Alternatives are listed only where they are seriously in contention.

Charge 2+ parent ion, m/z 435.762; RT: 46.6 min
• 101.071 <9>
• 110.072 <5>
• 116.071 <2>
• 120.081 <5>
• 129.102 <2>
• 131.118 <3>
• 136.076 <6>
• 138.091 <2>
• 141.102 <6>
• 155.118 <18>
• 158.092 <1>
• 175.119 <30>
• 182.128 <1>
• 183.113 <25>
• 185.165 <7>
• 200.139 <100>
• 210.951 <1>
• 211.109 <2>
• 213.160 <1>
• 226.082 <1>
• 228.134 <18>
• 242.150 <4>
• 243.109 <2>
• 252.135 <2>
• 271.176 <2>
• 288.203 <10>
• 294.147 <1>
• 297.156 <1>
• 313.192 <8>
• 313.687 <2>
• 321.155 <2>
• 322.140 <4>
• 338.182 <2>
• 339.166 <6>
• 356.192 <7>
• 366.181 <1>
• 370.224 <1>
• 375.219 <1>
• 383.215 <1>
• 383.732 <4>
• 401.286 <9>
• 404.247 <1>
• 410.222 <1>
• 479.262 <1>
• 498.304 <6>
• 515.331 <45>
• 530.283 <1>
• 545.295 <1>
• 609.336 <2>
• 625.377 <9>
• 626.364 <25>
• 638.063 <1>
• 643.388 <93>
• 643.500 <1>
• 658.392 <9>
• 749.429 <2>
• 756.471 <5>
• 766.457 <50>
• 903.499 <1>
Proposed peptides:
1. NLQNLLR (50%)
2. NIQNLLR (50%)
The I/L forms fit the peaks equally well.
Labelled peaks, assuming the first:
175.119,y1 +R
288.203,y2 +L
401.286,y3 +L
515.331,y4 +N
643.388,y5 +Q
756.471,y6 +L
228.134,b2 +NL
356.192,b3 +Q
158.092,y1-NH3
271.176,y2-NH3
498.304,y4-NH3
626.364,y5-NH3
313.687,y5-NH3^2
370.224,y6-NH3^2
211.109,b2-NH3
338.182,b3-H2O
339.166,b3-NH3
200.139,a2
242.150,int LQ
243.109,int QN
101.071,immonium Q

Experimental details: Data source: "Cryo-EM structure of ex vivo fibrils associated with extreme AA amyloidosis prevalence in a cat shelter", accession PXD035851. The biological source of the sample is Felis catus. Sample conditions: strain: domestic short hair; material: kidney; health: AA amyloidosis with renal failure; setting: animal shelter. The digest was prepared with trypsin. Instrument and fragmentation method: Q Exactive, HCD.